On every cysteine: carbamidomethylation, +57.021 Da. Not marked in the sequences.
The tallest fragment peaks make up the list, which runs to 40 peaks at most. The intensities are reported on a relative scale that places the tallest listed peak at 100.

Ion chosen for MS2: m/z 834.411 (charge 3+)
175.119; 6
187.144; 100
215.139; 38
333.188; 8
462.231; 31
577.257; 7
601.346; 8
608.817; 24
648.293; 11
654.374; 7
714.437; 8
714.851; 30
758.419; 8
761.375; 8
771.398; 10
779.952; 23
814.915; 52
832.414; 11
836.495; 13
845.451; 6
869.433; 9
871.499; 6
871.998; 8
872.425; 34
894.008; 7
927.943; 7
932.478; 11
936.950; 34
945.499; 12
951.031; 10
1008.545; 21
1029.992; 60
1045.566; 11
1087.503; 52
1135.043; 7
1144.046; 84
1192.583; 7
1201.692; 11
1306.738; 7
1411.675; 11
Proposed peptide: TILDWEDSLPDRDLALADEASR [99%]
Modified residues: none | Monoisotopic mass: 2500.2082 Da | Intensity explained: 78% | Bond coverage: 17 of 21 | Protein: NAD-dependent protein deacylase sirtuin-6 (SIRT6, Q8N6T7) | Position in protein: 184-205 | Termini: one end was not made by the enzyme | Residues the ladder does not order: T1-I2, P10-D11, R12-D13, A20-S21
Explained peaks:
a2 187.144
y20++ 1144.046
y18++ 1029.992
y19++ 1087.503
y15++ 814.915
b2 215.139
y17++ 936.950
y16++ 872.425
y4 462.231
y13++ 714.851
y11++ 608.817
y9 945.499
y8 832.414
y6 648.293
y13-NH3 1411.675
y14++ 771.398
y7 761.375
y3 333.188
y5 577.257
y17-H2O++ 927.943
y20-H2O++ 1135.043
y1 175.119

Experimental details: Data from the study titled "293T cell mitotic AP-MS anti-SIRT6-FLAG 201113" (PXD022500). Organism(s): Homo sapiens. Recorded for this sample: strain: HEK293T; material: cells; treatment: paclitaxel (mitotic arrest); time: mitosis; medium: DMEM with 10% fetal bovine serum; extract: anti-FLAG immunoprecipitation, in-gel digest. Digestion of the proteins employed trypsin. Mass spectrometer Q Exactive HF, fragmentation HCD.